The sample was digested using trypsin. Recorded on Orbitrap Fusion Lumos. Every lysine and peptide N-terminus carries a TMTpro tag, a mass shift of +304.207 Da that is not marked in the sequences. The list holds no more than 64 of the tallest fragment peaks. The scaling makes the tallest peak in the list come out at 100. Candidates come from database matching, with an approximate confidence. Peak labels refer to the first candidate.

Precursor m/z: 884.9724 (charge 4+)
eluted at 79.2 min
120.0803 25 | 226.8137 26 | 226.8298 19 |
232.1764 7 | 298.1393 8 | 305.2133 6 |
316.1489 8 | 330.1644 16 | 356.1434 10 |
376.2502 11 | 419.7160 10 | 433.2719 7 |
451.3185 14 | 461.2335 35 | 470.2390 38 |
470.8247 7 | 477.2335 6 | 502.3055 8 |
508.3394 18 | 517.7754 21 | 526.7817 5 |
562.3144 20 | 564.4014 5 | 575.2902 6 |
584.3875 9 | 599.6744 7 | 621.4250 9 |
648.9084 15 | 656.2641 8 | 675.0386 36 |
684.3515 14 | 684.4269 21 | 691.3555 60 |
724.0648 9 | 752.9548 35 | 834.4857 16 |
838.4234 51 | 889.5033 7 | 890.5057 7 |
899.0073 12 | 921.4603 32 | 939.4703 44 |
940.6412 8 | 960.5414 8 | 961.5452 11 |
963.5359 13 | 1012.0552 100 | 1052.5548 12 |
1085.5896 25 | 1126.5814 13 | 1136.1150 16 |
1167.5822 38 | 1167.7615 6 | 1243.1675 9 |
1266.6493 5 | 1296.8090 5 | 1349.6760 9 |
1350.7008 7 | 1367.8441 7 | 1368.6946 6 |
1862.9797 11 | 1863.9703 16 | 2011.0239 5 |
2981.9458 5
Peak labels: 120.08 [Imm-F], 298.14 [int. DVT-H2O], 305.21 [whole tag], 316.15 [int. DVT], 330.16 [int. TID], 356.14 [int. PEE], 376.25 [b1], 433.27 [b2], 451.32 [y1], 470.82 [y3^2+], 477.23 [int. FTID], 502.31 [y8^3+], 508.34 [y2], 562.31 [b3], 584.39 [y5^2+], 599.67 [y10^3+], 648.91 [y6^2+], 656.26 [int. PEEYH], 675.04 [y12^3+], 684.43 [y7^2+], 691.36 [b4], 724.06 [y13^3+], 752.95 [y8^2+], 834.49 [y9^2+], 838.42 [b5], 899.01 [y10^2+], 921.46 [b6-H2O], 939.47 [b6], 940.64 [y3], 963.54 [y11^2+], 1012.06 [y12^2+], 1052.55 [b7], 1085.59 [y13^2+], 1136.12 [y14^2+], 1167.58 [b8], 1167.76 [y5], 1243.17 [y16^2+], 1266.65 [b9], 1296.81 [y6], 1349.68 [b10-H2O], 1367.84 [y7]
Interpretation: AGEEFTIDVTFPEEYHAENLKGK
Match confidence: confident
Chemical formula: C142[13C]21H249N31[15N]6O49
Precursor error: -1.5 ppm
Bonds covered: 21 of 22
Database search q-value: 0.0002
Order taken from the database: N19-L20